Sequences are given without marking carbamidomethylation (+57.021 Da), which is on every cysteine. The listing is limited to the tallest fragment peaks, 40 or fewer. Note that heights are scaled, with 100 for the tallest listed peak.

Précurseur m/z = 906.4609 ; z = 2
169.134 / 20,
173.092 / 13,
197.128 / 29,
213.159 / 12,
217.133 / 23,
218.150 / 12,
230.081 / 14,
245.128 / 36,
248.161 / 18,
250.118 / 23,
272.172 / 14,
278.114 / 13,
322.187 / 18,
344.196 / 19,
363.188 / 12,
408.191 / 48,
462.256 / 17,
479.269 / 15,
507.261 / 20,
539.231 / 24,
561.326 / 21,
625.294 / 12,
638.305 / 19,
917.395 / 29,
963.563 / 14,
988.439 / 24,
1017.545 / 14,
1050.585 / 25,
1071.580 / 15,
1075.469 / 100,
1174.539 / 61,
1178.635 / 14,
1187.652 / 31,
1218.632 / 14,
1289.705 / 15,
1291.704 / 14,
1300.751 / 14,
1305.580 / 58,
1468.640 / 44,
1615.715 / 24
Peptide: NYSM[+15.9949]IGLEDVIVVDTK
Reliability: 99%
Also possible: none found
Formula: C79H130N18O28S; Theoretical neutral mass: 1810.9023 Da; Precursor mass error: +2.7 ppm; Bond coverage: 7 of 15; Taxon: Bdellovibrio bacteriovorus; Neutral mass: 1810.907 Da; Residues whose order the peaks leave open: N1-Y2, S3-I5, G6-L7, E8-I11, T15-K16
Matched peaks: 248.161 [y2], 250.118 [a2], 278.114 [b2], 363.188 [y3], 462.256 [y4], 561.326 [y5], 1017.545 [y9], 1187.652 [y11]

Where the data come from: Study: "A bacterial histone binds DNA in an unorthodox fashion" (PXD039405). The sample: organism: Bdellovibrio bacteriovorus; material: cells; extract: whole cell extract; method: Q Exactive, HCD, 120 min gradient. Enzymatic digestion was performed using trypsin. The fragments were produced by HCD.